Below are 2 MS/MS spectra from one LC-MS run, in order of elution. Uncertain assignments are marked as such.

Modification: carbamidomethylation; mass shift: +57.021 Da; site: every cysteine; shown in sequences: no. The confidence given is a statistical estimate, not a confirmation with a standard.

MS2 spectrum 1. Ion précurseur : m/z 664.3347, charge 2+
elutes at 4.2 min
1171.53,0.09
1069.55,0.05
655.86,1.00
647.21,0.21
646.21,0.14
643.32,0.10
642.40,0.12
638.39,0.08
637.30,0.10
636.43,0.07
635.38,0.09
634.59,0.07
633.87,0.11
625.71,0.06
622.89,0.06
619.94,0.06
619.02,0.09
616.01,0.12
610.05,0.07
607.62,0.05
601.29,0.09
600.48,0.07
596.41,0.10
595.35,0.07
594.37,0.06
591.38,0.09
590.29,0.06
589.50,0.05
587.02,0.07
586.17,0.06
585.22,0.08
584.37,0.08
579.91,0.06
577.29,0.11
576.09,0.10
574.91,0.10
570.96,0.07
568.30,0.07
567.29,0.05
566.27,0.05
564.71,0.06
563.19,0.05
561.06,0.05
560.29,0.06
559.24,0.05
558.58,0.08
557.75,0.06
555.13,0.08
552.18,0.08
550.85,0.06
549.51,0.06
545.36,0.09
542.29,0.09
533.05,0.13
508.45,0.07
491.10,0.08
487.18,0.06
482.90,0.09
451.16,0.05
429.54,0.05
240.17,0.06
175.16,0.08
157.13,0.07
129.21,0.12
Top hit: unknown

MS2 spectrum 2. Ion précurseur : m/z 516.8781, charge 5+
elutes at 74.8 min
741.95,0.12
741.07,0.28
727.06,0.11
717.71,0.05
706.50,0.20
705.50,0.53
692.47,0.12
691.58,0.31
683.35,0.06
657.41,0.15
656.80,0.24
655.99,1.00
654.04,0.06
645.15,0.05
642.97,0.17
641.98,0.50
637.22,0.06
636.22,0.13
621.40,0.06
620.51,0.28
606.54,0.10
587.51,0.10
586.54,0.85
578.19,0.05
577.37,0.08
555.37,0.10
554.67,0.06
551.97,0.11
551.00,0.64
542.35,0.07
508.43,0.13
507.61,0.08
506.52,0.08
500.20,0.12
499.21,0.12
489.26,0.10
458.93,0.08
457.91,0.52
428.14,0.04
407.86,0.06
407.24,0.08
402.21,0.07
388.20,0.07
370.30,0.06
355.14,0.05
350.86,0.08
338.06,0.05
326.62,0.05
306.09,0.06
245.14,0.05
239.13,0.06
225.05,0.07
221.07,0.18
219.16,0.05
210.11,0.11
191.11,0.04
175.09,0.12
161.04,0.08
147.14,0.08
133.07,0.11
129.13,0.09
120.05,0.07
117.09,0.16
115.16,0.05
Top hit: unknown

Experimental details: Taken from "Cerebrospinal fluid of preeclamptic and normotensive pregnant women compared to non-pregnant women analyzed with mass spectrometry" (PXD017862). Taxon: Homo sapiens. The study asks whether pregnancy-related proteins in cerebrospinal fluid are associated with preeclampsia. CSF collected at spinal anesthesia from preeclamptic women, normotensive pregnant women and non-pregnant women was compared by label-free proteomics. The sample: material: cerebrospinal fluid; clinical group: preeclampsia. Digestion: trypsin. Which instrument? Orbitrap Fusion Lumos. Fragment masses are of low resolution, good to about 0.5 m/z.